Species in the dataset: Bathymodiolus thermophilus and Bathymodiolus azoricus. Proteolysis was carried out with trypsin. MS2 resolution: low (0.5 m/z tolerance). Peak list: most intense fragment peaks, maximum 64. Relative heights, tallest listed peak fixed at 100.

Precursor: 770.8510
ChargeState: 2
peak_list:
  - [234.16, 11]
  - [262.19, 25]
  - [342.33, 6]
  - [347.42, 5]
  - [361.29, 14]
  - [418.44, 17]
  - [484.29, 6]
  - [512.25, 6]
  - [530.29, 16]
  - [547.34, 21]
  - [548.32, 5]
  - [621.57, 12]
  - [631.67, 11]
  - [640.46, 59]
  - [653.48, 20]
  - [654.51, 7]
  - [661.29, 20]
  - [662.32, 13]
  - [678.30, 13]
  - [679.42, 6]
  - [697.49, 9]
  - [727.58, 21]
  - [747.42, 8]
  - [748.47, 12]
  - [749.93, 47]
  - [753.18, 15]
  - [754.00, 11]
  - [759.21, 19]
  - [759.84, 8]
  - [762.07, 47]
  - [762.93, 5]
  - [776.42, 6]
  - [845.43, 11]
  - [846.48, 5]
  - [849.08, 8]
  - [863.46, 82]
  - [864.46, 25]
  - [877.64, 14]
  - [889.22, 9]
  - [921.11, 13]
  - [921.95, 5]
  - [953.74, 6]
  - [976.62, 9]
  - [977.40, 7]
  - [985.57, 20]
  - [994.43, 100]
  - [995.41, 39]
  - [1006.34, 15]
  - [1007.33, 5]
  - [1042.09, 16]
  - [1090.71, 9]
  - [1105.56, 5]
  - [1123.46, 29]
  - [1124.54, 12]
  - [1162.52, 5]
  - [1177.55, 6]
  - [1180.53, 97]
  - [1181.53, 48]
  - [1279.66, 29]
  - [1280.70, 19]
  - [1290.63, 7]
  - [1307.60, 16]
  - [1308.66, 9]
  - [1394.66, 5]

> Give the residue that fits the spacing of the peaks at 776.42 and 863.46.
The gap amounts to 87.04; the matching residue is serine (S) at residue mass 87.03.

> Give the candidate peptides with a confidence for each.
* FNVGEMSNDEALSK (high)

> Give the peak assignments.
234.16 -> y2 or a2, 262.19 -> b2, 347.42 -> y3, 361.29 -> b3, 418.44 -> y4 or b4, 530.29 -> b5-17 or y5-17, 547.34 -> y5 or b5, 640.46 -> y12^2+, 661.29 -> b6-17, 662.32 -> y6, 678.30 -> b6, 679.42 -> b6 isotope, 697.49 -> y13^2+, 747.42 -> b7-18, 762.07 -> precursor-18^2+, 776.42 -> y7, 845.43 -> y8-18, 863.46 -> y8, 864.46 -> y8 isotope, 994.43 -> y9 or b9, 1123.46 -> b10 or y10, 1162.52 -> y11-18, 1177.55 -> b11-17, 1180.53 -> y11, 1181.53 -> y11 isotope, 1279.66 -> y12, 1280.70 -> y12 isotope, 1290.63 -> b12-17, 1307.60 -> b12, 1308.66 -> b12 isotope, 1394.66 -> b13

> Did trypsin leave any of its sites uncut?
None.